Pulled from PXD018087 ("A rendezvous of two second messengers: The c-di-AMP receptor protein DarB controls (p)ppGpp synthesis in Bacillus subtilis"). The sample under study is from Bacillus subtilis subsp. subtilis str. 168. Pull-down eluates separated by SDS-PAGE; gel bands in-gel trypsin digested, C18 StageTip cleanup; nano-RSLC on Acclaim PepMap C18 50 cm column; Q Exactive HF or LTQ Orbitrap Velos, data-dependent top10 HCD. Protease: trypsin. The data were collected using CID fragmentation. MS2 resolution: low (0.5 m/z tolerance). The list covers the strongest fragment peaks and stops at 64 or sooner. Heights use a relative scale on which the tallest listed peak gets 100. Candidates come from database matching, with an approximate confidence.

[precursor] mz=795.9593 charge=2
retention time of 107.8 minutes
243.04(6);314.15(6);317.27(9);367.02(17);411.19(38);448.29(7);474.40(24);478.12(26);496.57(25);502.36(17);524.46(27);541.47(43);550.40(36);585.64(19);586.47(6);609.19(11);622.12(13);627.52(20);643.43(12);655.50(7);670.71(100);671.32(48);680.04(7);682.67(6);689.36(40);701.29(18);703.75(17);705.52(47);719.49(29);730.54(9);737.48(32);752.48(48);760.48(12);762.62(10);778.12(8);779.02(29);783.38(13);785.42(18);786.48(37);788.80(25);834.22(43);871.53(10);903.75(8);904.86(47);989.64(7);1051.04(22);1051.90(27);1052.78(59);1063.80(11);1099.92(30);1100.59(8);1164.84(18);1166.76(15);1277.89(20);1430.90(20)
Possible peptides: {"EALNLFLSTQTIIK": "90%"}
Calculated mass: 1589.9029 Da
Explained intensity: 25%
Bonds covered: 6 of 13
Species: Bacillus subtilis
Order not fixed by the main ion series: E1-L3, N4-L5, L7-S8, T11-K14
Peak assignments:
y4	474.40
y6 +TQ	703.75
y8 +LS	903.75
y11 +NLF	1277.89
b3 +EAL	314.15
b5 +NL	541.47
b9	989.64
y5-NH3	585.64
b4-NH3	411.19
b5-NH3	524.46
b6-NH3	671.32
b8-NH3	871.53
b10-NH3	1100.59
prec-H2O²⁺	786.48
y5-NH3 13C	586.47